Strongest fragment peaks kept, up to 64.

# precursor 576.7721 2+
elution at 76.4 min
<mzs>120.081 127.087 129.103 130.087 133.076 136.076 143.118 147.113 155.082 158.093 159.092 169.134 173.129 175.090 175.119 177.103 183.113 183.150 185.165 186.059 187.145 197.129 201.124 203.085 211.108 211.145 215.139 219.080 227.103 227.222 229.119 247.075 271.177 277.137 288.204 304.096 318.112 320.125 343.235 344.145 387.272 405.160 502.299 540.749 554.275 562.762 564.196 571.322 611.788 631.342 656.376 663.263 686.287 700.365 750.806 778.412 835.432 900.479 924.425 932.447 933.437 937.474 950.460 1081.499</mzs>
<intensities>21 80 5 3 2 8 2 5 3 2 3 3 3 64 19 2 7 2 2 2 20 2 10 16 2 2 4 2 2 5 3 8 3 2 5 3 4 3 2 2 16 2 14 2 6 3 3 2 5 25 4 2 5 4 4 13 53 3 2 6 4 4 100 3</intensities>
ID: AMDGFEDVIR
Probability correct: 99%
Alternatives: none in contention
Formula: C49H77N13O17S
Theoretical neutral mass: 1151.5281 Da
Backbone bonds with an ion: 9 of 9
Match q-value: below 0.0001
Protein match: Mitochondrial import receptor subunit TOM70 (tomm70a, Q6PBY6)
Protein positions: 431-440
Order taken from the database: none
Marked peaks:
- 950.460: y8+
- 175.090: a2+
- 835.432: y7+
- 631.342: y5+
- 120.081: Imm-F
- 175.119: y1+
- 387.272: y3+
- 203.085: b2+
- 502.299: y4+
- 778.412: y6+
- 247.075: internal MD
- 932.447: y8-H2O+
- 288.204: y2+
- 318.112: b3+
- 933.437: y8-NH3+
- 271.177: y2-NH3+
- 320.125: internal DGF
- 1081.499: y9+
- 304.096: internal MDG
- 158.093: y1-NH3+
- 344.145: internal EDV
- 219.080: internal MD-CO

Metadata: The sample derives from Danio rerio. Cleaved with trypsin. Fragmentation technique: HCD.